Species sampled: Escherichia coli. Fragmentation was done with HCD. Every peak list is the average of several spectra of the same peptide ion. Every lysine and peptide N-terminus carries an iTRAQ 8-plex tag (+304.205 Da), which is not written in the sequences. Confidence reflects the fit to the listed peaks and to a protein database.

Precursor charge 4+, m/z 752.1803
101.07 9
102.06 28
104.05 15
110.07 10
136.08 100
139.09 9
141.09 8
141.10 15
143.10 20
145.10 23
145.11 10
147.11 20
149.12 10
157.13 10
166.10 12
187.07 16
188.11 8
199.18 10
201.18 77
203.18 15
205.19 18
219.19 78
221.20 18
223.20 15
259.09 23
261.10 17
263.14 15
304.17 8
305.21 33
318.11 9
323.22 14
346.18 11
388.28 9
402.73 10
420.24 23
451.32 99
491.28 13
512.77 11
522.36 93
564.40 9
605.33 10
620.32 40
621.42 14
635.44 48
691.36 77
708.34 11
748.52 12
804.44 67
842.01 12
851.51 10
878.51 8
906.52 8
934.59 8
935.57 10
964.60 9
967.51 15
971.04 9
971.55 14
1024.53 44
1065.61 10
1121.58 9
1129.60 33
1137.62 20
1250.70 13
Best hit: DAEALYGLLKEEMGEILAK
How sure: 0.99
Mods: only the fixed ones | Formula: C114[13C]21H225N30[15N]3O40S | Intensity explained: 60%
Peak assignments:
101.07 9 unknown
102.06 28 Imm-E
104.05 15 Imm-M
110.07 10 unknown
136.08 100 Imm-Y
139.09 9 unknown
141.09 8 unknown
141.10 15 unknown
143.10 20 unknown
145.10 23 unknown
145.11 10 unknown
147.11 20 unknown
149.12 10 unknown
157.13 10 unknown
166.10 12 unknown
187.07 16 int. GE
188.11 8 unknown
199.18 10 unknown
201.18 77 unknown
203.18 15 unknown
205.19 18 unknown
219.19 78 unknown
221.20 18 unknown
223.20 15 unknown
259.09 23 int. EE
261.10 17 unknown
263.14 15 unknown
304.17 8 unknown
305.21 33 intact tag
318.11 9 int. EMG
323.22 14 unknown
346.18 11 unknown
388.28 9 unknown
402.73 10 unknown
420.24 23 b1+
451.32 99 y1+
491.28 13 b2+
512.77 11 unknown
522.36 93 y2+
564.40 9 unknown
605.33 10 unknown
620.32 40 b3+
621.42 14 unknown
635.44 48 y3+
691.36 77 b4+
708.34 11 unknown
748.52 12 y4+
804.44 67 b5+
842.01 12 b10++
851.51 10 unknown
878.51 8 y10++
906.52 8 b11++
934.59 8 y6+
935.57 10 unknown
964.60 9 unknown
967.51 15 b6+
971.04 9 b12++
971.55 14 b12++ iso1
1024.53 44 b7+
1065.61 10 unknown
1121.58 9 unknown
1129.60 33 b15++
1137.62 20 b8+
1250.70 13 b9+